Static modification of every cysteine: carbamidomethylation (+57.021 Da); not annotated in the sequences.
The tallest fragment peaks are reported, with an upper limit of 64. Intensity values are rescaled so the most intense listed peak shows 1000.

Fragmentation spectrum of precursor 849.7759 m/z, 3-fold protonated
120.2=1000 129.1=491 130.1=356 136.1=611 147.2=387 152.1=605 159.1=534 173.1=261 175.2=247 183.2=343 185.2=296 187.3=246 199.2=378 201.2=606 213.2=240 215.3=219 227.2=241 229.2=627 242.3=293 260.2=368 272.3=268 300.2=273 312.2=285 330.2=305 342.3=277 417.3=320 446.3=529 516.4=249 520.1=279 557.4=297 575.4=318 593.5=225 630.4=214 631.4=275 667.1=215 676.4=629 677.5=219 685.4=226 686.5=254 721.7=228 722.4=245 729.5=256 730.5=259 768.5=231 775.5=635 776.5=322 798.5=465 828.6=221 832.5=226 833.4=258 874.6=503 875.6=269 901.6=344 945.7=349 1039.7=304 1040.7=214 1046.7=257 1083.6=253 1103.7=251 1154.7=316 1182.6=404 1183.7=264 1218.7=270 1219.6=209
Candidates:
  LDLQN[Deamidated]GRIDGVFGDTAVVTEWLK (90%)
PTMs: deamidation on N5 | Formula: C114H179N29O37 | Calculated monoisotopic mass: 2546.3017 Da | Mass error: +1.6 ppm | Intensity explained: 52% | From protein: Putative ABC transporter arginine-binding protein 2 (artI, P30859) | Neutral mass: 2546.306 Da | Order taken from the database: L1-D2, N5-R7, I8-G10, G13-D14
Matched peaks:
- immonium F, 120.2
- y1-H2O, 129.1
- y1, 147.2
- immonium W, 159.1
- a2, 201.2
- b2, 229.2
- y2-H2O, 242.3
- y2, 260.2
- b3, 342.3
- y3, 446.3
- y4-H2O or a5, 557.4
- y4, 575.4
- y5, 676.4
- y5 13C, 677.5
- y6, 775.5
- y6 13C, 776.5
- b7, 798.5
- b16-H2O++, 828.6
- y7, 874.6
- y8, 945.7
- y19++, 1039.7
- y9, 1046.7
- b10, 1083.6
- y20++, 1103.7
- b11, 1182.6
- b11 13C, 1183.7
- y11, 1218.7
- y11 13C, 1219.6

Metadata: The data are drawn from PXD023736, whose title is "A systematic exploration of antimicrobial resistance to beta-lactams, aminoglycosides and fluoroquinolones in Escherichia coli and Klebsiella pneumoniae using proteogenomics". Organism: Escherichia coli. The sample: material: cell pellet; medium: Mueller-Hinton II broth; time: overnight culture. Proteins were proteolysed with trypsin. Spectra were acquired by HCD fragmentation; the instrument was Orbitrap Fusion Lumos. Fragment masses are of low resolution, good to about 0.5 m/z.